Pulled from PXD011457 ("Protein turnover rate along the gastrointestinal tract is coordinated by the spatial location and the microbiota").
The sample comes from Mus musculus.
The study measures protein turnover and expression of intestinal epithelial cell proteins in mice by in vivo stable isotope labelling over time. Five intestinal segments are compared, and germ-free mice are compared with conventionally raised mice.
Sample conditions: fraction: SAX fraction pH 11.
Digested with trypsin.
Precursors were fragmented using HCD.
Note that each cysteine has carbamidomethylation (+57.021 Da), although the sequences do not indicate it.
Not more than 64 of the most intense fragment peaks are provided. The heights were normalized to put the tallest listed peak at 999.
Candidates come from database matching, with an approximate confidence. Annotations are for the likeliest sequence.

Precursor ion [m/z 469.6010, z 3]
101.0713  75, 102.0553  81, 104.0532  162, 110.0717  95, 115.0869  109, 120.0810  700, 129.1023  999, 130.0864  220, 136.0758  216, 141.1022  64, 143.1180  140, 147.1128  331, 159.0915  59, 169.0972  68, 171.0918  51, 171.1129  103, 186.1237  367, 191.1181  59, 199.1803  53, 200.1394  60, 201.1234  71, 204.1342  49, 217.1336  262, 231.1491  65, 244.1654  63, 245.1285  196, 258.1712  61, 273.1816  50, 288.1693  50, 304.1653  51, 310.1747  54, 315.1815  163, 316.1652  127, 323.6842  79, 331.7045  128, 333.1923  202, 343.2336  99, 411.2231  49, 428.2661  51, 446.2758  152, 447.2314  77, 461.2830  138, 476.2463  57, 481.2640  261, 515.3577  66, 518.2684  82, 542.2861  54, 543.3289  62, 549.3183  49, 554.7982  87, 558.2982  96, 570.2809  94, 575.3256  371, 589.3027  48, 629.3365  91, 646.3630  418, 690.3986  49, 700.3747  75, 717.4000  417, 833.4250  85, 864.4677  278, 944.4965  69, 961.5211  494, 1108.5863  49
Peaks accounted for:
mz,ion
147.1128,y1
461.2830,y4
575.3256,y5
288.1693,y5++
646.3630,y6
323.6842,y6++
717.4000,y7
864.4677,y8
961.5211,y9
481.2640,y9++
1108.5863,y10
554.7982,y10++
171.1129,b2
446.2758,b4
543.3289,b5
690.3986,b6
129.1023,y1-H2O
130.0864,y1-NH3
200.1394,y2-H2O
201.1234,y2-NH3
558.2982,y5-NH3
629.3365,y6-NH3
700.3747,y7-NH3
944.4965,y9-NH3
141.1022,b3-H2O++
428.2661,b4-H2O
143.1180,a2
186.1237,GK internal
217.1336,FP-CO internal
245.1285,FP internal
316.1652,PFA internal
333.1923,GKF internal
120.0810,Imm-F
Ranked matches:
  IGKFPFAANSRAK	99%
Monoisotopic mass: 1405.7830 Da
Error: -1.3 ppm
Explained intensity: 74%
Protein: Dihydrolipoyl dehydrogenase, mitochondrial (Dld, O08749)
Location: 418-430
Order taken from the database: I1-G2, S10-A12